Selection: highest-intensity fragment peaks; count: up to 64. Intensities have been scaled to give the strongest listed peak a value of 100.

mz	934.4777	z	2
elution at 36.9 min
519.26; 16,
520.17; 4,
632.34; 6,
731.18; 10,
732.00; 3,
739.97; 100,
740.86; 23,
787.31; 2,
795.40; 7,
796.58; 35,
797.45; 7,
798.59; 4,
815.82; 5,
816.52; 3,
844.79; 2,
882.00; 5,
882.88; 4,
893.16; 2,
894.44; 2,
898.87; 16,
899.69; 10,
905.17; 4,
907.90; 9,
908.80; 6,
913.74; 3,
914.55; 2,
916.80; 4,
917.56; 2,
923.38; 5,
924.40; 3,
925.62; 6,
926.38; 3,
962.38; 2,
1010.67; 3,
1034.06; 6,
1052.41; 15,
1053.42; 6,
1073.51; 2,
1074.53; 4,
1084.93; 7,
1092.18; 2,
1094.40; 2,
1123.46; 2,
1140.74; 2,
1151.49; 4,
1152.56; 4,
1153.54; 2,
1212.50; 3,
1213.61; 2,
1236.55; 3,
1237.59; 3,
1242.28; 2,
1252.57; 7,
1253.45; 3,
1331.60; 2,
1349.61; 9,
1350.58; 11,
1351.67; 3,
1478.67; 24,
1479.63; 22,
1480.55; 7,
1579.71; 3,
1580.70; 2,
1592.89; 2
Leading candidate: YLLPETVEQYITENR
Match confidence: very strong, 99%
Chemical formula: C84H130N20O28
Mass error: +2.4 ppm
Explained intensity: 60%
Species: Eubacterium limosum
Order not fixed by the main ion series: Y1-L2, P4-E5, T12-E13, N14-R15
Matched peaks:
519.26; 16 y4,
520.17; 4 y4 M+1,
632.34; 6 y5,
731.18; 10 ?,
732.00; 3 ?,
739.97; 100 y12++,
740.86; 23 ?,
787.31; 2 ?,
795.40; 7 y6,
796.58; 35 y13++,
797.45; 7 ?,
798.59; 4 ?,
815.82; 5 ?,
816.52; 3 b7,
844.79; 2 ?,
882.00; 5 ?,
882.88; 4 ?,
893.16; 2 ?,
894.44; 2 ?,
898.87; 16 ?,
899.69; 10 ?,
905.17; 4 ?,
907.90; 9 ?,
908.80; 6 ?,
913.74; 3 ?,
914.55; 2 ?,
916.80; 4 ?,
917.56; 2 ?,
923.38; 5 y7,
924.40; 3 y7 M+1,
925.62; 6 parent-H2O++,
926.38; 3 ?,
962.38; 2 ?,
1010.67; 3 ?,
1034.06; 6 ?,
1052.41; 15 y8,
1053.42; 6 y8 M+1,
1073.51; 2 b9,
1074.53; 4 ?,
1084.93; 7 ?,
1092.18; 2 ?,
1094.40; 2 ?,
1123.46; 2 ?,
1140.74; 2 ?,
1151.49; 4 y9,
1152.56; 4 ?,
1153.54; 2 ?,
1212.50; 3 ?,
1213.61; 2 ?,
1236.55; 3 b10,
1237.59; 3 b10 M+1,
1242.28; 2 ?,
1252.57; 7 y10,
1253.45; 3 y10 M+1,
1331.60; 2 b11-H2O,
1349.61; 9 b11,
1350.58; 11 ?,
1351.67; 3 ?,
1478.67; 24 y12,
1479.63; 22 y12 M+1,
1480.55; 7 ?,
1579.71; 3 b13,
1580.70; 2 b13 M+1,
1592.89; 2 ?

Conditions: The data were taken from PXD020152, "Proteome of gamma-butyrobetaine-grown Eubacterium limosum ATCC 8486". The sample was obtained from Eubacterium limosum. Sample details: strain: ATCC 8486; genome: CP019962.1; material: cells; treatment: gamma-butyrobetaine as growth substrate; dose: 50 mM; medium: defined anaerobic low salt medium. Proteolysis was carried out with trypsin. Data were collected on Orbitrap Fusion. Fragments were measured at unit resolution, so match them within 0.5 m/z.